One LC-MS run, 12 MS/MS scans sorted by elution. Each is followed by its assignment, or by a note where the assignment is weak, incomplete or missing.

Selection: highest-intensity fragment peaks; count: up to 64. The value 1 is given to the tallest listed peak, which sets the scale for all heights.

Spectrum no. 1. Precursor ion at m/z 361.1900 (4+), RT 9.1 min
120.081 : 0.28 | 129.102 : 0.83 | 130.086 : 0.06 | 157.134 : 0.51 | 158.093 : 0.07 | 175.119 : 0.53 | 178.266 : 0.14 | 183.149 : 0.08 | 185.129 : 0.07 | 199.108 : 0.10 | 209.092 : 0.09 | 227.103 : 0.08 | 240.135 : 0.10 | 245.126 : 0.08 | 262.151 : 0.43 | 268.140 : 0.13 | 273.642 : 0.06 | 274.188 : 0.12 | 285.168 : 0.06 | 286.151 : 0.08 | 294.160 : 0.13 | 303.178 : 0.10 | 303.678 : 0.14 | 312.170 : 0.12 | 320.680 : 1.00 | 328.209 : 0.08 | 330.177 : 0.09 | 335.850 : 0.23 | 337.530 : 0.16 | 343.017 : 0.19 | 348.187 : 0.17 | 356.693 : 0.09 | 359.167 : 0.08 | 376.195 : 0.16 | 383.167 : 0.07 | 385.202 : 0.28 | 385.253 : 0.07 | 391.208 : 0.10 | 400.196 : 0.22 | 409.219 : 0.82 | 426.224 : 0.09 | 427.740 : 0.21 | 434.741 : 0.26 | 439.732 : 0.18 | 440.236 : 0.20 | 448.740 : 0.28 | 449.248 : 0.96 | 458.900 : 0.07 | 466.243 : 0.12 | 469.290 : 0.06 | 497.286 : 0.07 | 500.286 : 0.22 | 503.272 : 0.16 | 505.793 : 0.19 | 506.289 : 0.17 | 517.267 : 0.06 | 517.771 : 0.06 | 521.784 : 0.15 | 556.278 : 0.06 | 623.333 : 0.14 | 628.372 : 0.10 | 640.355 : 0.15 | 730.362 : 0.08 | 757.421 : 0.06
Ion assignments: 175.119: y1 | 262.151: y2 | 409.219: y3 | 273.642: y4^2 | 730.362: y6 | 521.784: y9^2 | 348.187: y9^3 | 285.168: b2 | 400.196: b3 | 556.278: b5 | 356.693: b6^2 | 448.740: b8^2 | 517.267: b9^2 | 158.093: y1-NH3 | 245.126: y2-NH3 | 391.208: y3-H2O | 268.140: b2-NH3 | 383.167: b3-NH3 | 439.732: b8-H2O^2 | 120.081: immonium F | 440.236: b8-H2O^2+i | 517.771: b9^2+i
Proposed sequence: QRN(deam)GVRPSHFSR
Certainty: 95%
Alternatives: nothing close
Modifications: deamidation on N3; Cleavages seen: 8 of 11; Species: Mus musculus; Precursor neutral mass: 1440.731 Da

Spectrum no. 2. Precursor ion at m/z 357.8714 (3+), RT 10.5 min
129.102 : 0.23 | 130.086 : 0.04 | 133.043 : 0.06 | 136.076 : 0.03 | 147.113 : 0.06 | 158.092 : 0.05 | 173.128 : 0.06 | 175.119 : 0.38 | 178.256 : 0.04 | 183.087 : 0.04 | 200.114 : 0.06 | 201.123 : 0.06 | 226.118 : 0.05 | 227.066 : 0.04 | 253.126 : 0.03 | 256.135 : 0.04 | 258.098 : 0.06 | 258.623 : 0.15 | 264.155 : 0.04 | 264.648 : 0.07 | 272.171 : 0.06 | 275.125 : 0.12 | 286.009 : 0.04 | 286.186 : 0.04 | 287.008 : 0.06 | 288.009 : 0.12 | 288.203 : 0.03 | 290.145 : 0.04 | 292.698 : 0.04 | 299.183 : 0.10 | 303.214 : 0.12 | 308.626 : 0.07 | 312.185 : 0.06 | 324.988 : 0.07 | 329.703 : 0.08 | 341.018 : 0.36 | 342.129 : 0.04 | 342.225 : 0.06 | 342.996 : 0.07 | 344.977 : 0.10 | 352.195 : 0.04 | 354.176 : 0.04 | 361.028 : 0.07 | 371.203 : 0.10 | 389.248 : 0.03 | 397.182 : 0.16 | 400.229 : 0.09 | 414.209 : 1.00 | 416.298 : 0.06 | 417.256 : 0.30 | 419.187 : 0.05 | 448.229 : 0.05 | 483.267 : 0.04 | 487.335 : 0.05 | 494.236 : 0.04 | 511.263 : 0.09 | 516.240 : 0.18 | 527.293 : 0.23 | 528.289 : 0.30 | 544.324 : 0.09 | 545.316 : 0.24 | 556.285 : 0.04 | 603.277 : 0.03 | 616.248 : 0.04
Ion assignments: 175.119: y1 | 303.214: y2 | 417.256: y3 | 545.316: y4 | 329.703: y5^2 | 200.114: b1 | 299.183: b2 | 414.209: b3 | 527.293: b4 | 158.092: y1-NH3 | 286.186: y2-NH3 | 400.229: y3-NH3 | 528.289: y4-NH3 | 264.648: y4-NH3^2 | 397.182: b3-NH3 | 352.195: precursor-NH3^3 | 371.203: internal QNK
Proposed sequence: (carb)-RVDIQNKR
Certainty: 90%
Alternatives: nothing close
Modifications: carbamylation on the N-terminus; Cleavages seen: 7 of 7; Species: Mus musculus; Precursor neutral mass: 1070.592 Da

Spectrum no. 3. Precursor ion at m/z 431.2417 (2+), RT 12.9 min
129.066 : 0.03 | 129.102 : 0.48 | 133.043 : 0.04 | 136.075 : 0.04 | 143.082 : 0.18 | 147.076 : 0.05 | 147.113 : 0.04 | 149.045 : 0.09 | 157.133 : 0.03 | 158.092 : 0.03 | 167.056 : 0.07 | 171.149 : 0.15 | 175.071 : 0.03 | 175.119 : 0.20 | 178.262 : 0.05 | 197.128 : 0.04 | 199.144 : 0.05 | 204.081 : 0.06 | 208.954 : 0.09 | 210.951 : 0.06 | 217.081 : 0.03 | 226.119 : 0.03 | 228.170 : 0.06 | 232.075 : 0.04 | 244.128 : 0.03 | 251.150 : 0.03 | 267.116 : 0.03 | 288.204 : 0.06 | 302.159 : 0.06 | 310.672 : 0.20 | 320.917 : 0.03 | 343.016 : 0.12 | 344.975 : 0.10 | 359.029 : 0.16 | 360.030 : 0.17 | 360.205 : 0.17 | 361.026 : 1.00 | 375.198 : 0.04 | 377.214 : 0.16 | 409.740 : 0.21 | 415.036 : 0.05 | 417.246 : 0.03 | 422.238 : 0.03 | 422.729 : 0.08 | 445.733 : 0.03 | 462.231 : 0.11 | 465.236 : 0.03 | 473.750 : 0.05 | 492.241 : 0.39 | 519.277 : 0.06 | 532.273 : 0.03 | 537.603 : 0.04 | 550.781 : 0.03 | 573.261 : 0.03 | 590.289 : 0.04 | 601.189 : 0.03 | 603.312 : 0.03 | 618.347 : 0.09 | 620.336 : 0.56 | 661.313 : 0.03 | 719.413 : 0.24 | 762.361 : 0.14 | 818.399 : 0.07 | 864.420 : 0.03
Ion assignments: 175.119: y1 | 377.214: y3 | 492.241: y4 | 620.336: y5 | 310.672: y5^2 | 360.205: y6^2 | 143.082: b1 | 158.092: y1-NH3 | 603.312: y5-NH3 | 302.159: y5-NH3^2 | 422.238: precursor-H2O^2 | 422.729: precursor-NH3^2
Proposed sequence: (carb)-VVKDTTR
Certainty: 85%
Alternatives: anything else, probability 15%
Modifications: carbamylation on the N-terminus; Cleavages seen: 5 of 6; Species: Mus musculus; Precursor neutral mass: 860.469 Da

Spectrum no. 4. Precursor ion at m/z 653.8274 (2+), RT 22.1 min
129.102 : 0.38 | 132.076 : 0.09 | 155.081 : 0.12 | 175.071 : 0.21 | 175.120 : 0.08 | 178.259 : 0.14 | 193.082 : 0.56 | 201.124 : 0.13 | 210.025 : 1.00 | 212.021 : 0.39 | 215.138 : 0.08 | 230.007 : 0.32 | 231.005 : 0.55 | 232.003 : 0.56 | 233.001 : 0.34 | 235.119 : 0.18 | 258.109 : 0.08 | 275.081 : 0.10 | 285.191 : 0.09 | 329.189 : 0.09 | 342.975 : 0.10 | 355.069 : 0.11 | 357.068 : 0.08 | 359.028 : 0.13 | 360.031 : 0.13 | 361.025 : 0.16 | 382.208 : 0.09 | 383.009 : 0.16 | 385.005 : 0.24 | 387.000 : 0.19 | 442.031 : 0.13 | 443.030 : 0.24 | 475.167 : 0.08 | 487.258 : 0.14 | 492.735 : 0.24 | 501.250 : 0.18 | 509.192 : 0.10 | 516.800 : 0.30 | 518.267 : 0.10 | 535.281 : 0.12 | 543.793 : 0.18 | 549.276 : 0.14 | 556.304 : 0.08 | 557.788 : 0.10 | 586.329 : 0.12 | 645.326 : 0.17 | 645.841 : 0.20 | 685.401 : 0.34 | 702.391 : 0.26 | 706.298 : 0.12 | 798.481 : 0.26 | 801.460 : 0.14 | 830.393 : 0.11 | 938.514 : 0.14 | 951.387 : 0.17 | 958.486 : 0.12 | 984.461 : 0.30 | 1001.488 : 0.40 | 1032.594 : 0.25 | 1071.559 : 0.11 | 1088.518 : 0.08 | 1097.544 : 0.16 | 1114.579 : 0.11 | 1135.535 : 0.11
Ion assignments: 193.082: y2 | 1135.535: y10 | 285.191: b2 | 1001.488: b8 | 501.250: b8^2 | 1114.579: b9 | 557.788: b9^2 | 175.071: y2-H2O | 382.208: b3-NH3 | 984.461: b8-NH3 | 492.735: b8-NH3^2 | 1097.544: b9-NH3 | 549.276: b9-NH3^2 | 645.326: precursor-NH3^2 | 475.167: internal TDEE
Proposed sequence: K(carb)LNKTDEEISS
Certainty: 20%
Alternatives: (carb)-KLNKTDEEISS, probability 15%; anything else, probability 65%
Positional isomers that this scan does not fully resolve.
Precursor neutral mass: 1305.640 Da

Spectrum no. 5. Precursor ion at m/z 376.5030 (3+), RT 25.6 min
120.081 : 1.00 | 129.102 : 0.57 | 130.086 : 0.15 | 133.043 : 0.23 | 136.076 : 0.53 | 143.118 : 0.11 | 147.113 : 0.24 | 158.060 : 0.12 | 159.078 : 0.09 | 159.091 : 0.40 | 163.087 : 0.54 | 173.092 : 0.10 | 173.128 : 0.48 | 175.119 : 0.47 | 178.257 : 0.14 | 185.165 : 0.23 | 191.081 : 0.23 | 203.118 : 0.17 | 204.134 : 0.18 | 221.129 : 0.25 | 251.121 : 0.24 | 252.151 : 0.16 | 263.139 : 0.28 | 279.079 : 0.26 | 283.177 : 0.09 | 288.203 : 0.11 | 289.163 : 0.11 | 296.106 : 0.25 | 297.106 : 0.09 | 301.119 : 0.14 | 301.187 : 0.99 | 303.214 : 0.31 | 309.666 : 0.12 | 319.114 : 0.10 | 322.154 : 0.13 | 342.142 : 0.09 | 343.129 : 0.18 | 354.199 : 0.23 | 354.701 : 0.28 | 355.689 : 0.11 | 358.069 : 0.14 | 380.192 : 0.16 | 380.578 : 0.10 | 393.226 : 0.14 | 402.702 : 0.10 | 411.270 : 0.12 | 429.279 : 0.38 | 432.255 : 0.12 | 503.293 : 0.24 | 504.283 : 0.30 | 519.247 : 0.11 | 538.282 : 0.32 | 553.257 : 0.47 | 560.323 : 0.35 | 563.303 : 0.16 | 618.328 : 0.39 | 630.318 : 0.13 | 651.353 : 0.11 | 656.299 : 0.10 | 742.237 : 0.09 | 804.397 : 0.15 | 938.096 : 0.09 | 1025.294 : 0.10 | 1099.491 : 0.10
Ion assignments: 175.119: y1 | 303.214: y2 | 432.255: y3 | 503.293: y4 | 252.151: y4^2 | 618.328: y5 | 309.666: y5^2 | 804.397: y6 | 402.702: y6^2 | 133.043: a1 | 296.106: a2 | 136.076: immonium Y | 159.091: immonium W
Proposed sequence: C(cam)YWDAEKR
Certainty: 99%
Alternatives: nothing close
Modifications: carbamidomethylation on C1; Cleavages seen: 6 of 7; Species: Mus musculus; Precursor neutral mass: 1126.487 Da

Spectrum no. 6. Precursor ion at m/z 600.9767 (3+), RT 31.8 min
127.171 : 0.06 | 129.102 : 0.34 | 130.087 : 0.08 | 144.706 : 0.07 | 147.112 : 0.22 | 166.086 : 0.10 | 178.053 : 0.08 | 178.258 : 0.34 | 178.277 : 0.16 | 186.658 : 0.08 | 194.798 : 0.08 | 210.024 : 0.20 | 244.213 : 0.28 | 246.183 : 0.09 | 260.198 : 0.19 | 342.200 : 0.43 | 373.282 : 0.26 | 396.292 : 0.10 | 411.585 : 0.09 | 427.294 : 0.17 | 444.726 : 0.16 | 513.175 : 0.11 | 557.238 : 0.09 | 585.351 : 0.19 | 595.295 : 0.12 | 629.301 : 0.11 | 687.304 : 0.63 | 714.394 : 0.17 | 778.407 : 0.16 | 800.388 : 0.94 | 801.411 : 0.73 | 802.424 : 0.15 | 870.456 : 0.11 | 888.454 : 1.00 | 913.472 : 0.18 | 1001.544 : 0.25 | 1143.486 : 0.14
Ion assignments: 147.112: y1 | 585.351: y5 | 714.394: y6 | 801.411: y7 | 888.454: y8 | 444.726: y8^2 | 1001.544: y9 | 687.304: b6 | 800.388: b7 | 913.472: b8 | 129.102: y1-H2O | 130.087: y1-NH3 | 870.456: y8-H2O | 595.295: precursor-NH3^3
Proposed sequence: (carb)-SSRPDTLLSSEQRPGK
Certainty: 35%
Alternatives: anything else, probability 65%
Precursor neutral mass: 1799.908 Da

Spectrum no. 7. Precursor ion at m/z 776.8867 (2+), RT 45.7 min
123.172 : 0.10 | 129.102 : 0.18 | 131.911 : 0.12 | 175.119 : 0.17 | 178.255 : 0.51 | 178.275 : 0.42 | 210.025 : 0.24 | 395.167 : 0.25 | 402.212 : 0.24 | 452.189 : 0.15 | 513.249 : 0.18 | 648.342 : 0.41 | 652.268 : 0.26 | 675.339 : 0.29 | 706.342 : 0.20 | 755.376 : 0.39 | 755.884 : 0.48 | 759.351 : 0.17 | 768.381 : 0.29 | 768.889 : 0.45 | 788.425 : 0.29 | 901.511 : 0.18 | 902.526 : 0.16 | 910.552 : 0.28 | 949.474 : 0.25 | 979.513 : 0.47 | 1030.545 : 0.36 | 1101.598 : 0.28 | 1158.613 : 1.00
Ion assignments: 175.119: y1 | 675.339: y6 | 788.425: y7 | 901.511: y8 | 1030.545: y9 | 1101.598: y10 | 1158.613: y11 | 648.342: y12^2 | 395.167: b3 | 452.189: b4 | 652.268: b6 | 768.381: precursor-NH3^2 | 768.889: precursor-NH3^2+i
Proposed sequence: (carb)-VDHGAEIITQSPSR
Certainty: 85%
Alternatives: anything else, probability 15%
Modifications: carbamylation on the N-terminus; Cleavages seen: 8 of 13; Species: Mus musculus; Precursor neutral mass: 1551.759 Da

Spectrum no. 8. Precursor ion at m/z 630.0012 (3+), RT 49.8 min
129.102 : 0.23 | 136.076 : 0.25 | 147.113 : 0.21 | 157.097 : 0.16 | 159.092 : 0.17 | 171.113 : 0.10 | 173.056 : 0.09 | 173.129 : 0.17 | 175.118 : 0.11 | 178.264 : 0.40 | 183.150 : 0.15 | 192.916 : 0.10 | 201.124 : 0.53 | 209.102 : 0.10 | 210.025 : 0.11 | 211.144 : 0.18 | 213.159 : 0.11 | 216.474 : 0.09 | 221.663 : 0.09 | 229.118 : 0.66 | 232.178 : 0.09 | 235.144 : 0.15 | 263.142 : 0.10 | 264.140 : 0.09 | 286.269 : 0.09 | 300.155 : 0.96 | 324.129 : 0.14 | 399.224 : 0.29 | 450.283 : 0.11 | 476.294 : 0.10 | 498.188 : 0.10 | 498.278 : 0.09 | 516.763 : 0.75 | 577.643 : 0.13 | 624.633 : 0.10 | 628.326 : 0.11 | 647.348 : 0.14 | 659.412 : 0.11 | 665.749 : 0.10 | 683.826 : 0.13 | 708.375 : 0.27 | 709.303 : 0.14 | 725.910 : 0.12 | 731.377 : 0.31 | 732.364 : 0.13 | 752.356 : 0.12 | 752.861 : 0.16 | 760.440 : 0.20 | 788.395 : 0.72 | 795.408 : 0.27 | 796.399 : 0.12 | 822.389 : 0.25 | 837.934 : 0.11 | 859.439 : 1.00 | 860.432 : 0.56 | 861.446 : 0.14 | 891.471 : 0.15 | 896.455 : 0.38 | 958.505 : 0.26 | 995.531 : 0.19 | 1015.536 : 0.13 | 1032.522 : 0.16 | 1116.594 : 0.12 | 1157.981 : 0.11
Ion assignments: 175.118: y1 | 708.375: y6 | 795.408: y7 | 896.455: y8 | 995.531: y9 | 209.102: b2 | 324.129: b3 | 647.348: b6 | 891.471: b8 | 136.076: immonium Y
Proposed sequence: AHDIPILMVTSGGYQKR with an M+2 precursor
Certainty: 90%
Alternatives: nothing close
Modifications: none; Cleavages seen: 8 of 16; Species: Mus musculus; Precursor neutral mass: 1886.982 Da (M+2 peak)

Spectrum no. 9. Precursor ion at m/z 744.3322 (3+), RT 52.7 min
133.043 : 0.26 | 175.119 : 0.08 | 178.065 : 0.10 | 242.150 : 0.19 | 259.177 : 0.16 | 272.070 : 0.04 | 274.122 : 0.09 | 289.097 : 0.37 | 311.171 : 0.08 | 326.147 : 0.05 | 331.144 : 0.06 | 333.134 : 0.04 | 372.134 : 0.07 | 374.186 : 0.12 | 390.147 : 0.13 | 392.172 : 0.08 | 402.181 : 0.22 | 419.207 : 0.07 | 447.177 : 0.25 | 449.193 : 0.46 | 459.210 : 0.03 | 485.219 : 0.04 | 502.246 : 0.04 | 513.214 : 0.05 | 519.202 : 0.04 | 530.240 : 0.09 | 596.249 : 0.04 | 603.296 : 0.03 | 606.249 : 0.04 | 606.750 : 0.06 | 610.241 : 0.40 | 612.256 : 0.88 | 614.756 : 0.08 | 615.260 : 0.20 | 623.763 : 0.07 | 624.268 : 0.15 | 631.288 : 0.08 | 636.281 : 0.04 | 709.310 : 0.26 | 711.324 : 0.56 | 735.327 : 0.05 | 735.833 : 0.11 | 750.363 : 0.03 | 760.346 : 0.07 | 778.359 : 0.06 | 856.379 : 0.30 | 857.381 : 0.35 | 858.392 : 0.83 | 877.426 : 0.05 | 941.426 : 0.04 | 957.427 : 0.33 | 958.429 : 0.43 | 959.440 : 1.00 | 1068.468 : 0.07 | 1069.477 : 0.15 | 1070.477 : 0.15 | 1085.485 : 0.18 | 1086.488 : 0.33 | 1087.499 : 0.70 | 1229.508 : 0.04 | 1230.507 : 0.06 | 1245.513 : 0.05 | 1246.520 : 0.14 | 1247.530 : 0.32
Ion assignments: no ion series assigned
Proposed sequence: unknown
Precursor neutral mass: 2229.975 Da

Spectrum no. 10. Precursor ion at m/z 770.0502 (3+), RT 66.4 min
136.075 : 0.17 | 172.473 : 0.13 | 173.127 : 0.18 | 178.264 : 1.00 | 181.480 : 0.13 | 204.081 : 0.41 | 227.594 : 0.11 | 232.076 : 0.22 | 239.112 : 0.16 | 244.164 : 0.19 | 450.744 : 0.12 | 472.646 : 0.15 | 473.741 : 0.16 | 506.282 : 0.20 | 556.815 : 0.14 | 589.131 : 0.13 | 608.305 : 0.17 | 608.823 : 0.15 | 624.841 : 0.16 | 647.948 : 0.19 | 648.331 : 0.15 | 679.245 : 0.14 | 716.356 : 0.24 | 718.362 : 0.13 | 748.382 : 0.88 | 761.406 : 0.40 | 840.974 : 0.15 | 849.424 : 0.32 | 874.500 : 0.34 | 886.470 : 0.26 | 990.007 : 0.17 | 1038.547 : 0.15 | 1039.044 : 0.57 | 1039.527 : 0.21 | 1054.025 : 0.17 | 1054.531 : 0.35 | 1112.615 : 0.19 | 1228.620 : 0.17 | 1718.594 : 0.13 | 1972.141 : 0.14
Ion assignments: 244.164: y2 | 716.356: y7 | 886.470: y9 | 990.007: y18^2 | 1038.547: y19^2 | 232.076: b2 | 204.081: a2 | 1039.044: y19^2+i
Proposed sequence: C(cam)APPFQHLEPMLGLGSAEQPK with an M+1 precursor
Certainty: 70%
Alternatives: anything else, probability 30%
Precursor neutral mass: 2307.129 Da (M+1 peak)

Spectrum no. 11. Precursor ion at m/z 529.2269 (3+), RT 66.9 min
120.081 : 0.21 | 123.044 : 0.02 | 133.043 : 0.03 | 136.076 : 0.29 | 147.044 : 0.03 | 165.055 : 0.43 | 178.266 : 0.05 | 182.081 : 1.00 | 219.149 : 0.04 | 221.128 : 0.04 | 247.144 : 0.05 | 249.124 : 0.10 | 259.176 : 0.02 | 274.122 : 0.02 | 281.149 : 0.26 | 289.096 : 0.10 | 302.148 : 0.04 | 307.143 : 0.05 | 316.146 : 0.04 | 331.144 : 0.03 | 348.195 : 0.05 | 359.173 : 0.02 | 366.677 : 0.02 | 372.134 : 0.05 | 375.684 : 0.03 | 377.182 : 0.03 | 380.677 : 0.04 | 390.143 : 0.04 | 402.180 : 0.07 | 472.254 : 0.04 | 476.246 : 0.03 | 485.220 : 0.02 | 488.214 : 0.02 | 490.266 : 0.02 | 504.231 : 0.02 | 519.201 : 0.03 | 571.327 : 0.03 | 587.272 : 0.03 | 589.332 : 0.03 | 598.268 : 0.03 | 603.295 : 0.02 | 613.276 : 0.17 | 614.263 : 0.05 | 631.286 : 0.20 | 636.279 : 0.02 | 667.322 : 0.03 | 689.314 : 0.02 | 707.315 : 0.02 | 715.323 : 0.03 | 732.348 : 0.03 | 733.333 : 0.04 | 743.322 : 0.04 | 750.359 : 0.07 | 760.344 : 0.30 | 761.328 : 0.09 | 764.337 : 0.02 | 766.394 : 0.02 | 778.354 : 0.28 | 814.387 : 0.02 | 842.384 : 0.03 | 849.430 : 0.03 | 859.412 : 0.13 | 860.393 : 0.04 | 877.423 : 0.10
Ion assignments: 307.143: y2 | 860.393: b7 | 488.214: b8^2 | 842.384: b7-H2O | 133.043: immonium C(cam)
Proposed sequence: ESDIRVC(cam)DESSC(cam)K with an M+1 precursor
Certainty: 40%
Alternatives: anything else, probability 60%
Precursor neutral mass: 1584.659 Da (M+1 peak)

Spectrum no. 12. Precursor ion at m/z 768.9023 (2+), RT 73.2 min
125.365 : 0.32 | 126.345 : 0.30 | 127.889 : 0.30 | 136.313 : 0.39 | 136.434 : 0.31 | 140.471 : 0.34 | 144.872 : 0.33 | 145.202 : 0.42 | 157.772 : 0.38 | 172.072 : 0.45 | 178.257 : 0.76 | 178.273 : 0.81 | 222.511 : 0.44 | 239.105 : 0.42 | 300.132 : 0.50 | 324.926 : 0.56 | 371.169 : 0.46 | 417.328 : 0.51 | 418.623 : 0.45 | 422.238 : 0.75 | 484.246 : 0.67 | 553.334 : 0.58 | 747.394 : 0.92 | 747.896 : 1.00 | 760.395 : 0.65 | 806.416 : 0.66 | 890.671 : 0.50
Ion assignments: 172.072: b2 | 300.132: b4 | 371.169: b5 | 484.246: b6 | 806.416: y6-NH3 | 760.395: precursor-NH3^2
Proposed sequence: (carb)-GAAGALMVYDITRR
Certainty: 40%
Alternatives: anything else, probability 60%
Precursor neutral mass: 1535.790 Da

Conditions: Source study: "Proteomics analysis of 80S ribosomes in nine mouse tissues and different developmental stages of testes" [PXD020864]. The sample comes from Mus musculus. The study profiles the protein composition of 80S monosomes purified from nine adult mouse tissues to look for tissue-specific ribosome heterogeneity. It also profiles testes at 1, 2, 3 and 4 weeks after birth to follow ribosome composition during testis development. Sample conditions: material: brain; time: adult; extract: 80S ribosome (monosome) proteins. Digested with trypsin. Precursors were fragmented using HCD; instrument: Orbitrap Fusion Lumos.